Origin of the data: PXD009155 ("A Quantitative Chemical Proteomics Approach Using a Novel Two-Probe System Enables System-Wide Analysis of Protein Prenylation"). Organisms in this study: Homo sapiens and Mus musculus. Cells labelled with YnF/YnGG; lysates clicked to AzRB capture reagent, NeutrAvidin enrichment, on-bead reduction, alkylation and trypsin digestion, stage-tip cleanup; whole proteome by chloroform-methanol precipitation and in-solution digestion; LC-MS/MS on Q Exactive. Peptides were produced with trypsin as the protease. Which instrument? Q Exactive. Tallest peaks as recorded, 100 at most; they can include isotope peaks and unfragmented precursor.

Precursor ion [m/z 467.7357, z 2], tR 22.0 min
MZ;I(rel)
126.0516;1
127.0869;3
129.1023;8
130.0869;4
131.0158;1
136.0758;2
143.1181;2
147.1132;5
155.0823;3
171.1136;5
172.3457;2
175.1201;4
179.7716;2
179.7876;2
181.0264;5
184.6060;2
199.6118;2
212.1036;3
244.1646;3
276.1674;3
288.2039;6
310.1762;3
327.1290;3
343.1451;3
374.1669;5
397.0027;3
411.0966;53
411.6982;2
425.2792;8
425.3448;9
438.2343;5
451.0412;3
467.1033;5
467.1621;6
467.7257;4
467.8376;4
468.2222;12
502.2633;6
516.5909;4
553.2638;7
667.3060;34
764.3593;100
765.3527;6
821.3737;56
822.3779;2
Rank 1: LGPNDQYK
Estimated confidence: confident
PTMs: none
Mass error: +1.3 ppm
Intensity explained: 61%
Bond coverage: 7 of 7
Protein match: Cytochrome c oxidase subunit NDUFA4 (NDUFA4, O00483)
Residues: 56-63
Taxon: Homo sapiens
Residues whose order the peaks leave open: none
Peak assignments: 147.1132 y1, 310.1762 y2, 438.2343 y3, 553.2638 y4, 667.3060 y5, 764.3593 y6, 821.3737 y7, 171.1136 b2, 129.1023 y1-H2O, 130.0869 y1-NH3, 374.1669 y6-NH3 2+, 143.1181 a2, 127.0869 int(GP-CO), 155.0823 int(GP), 212.1036 int(PN), 327.1290 int(PND), 136.0758 immonium Y, 822.3779 y7 M+1